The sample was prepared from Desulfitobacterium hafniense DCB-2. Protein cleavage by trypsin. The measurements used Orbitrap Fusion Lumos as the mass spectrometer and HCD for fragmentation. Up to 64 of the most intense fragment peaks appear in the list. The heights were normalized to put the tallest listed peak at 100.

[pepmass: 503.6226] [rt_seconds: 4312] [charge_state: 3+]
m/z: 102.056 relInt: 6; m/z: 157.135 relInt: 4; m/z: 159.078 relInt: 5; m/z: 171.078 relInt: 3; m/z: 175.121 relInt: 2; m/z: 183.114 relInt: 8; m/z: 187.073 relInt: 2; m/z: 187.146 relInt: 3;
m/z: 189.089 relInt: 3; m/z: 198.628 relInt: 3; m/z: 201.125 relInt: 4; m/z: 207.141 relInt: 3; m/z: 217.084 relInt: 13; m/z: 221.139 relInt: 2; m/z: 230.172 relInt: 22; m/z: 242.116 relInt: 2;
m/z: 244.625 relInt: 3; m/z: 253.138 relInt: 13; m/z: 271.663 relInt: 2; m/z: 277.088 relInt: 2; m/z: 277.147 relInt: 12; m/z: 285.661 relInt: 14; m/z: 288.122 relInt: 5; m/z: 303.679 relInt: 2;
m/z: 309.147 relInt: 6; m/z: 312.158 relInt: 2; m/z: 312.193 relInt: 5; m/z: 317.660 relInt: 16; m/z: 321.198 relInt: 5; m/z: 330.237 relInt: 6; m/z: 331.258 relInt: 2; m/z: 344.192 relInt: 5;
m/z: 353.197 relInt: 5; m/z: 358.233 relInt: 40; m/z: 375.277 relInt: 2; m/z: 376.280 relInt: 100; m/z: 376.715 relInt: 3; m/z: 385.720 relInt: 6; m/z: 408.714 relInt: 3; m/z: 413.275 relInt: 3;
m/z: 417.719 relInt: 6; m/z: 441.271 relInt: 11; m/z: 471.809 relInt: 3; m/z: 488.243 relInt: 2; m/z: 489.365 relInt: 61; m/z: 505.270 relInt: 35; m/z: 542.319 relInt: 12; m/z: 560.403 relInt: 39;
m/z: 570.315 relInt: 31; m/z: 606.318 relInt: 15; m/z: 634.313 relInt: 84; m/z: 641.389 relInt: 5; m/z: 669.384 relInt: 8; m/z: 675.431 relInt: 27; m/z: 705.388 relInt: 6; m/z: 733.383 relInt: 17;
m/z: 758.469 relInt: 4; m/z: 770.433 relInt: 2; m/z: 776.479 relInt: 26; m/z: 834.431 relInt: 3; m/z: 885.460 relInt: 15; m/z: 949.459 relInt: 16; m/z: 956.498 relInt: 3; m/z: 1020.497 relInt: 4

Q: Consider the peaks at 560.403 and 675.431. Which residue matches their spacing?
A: The observed gap, 115.028, agrees with the residue mass of aspartate (D), 115.027.

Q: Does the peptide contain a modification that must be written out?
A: Yes. Reportable: a TMT 6/10/11-plex tag on the N-terminus, oxidation on M2 and a TMT 6/10/11-plex tag on K9.

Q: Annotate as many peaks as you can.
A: imm. E = 102.056, int DA-CO = 159.078, int VT-H2O = 183.114, int DA = 187.073, int TD-CO = 189.089, int VT = 201.125, int TD = 217.084, whole tag = 230.172, int M(+15.99)E = 277.088, int TDA = 288.122, a1 = 330.237, b1 = 358.233, y1 = 376.280, b2-CH4SO = 441.271, b2-NH3 = 488.243, y2 = 489.365, b2 = 505.270, y3 = 560.403, b3-CH4SO = 570.315, a3 = 606.318, b3 = 634.313, b4-CH4SO = 669.384, y4 = 675.431, a4 = 705.388, b4 = 733.383, y5-H2O = 758.469, b5-CH4SO = 770.433, y5 = 776.479, b5 = 834.431, b6-CH4SO = 885.460, b6 = 949.459, b7-CH4SO = 956.498, b7 = 1020.497

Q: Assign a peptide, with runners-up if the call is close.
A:
1. (+229.16)-QM(+15.99)EVTDALK(+229.16) (confident, 99%)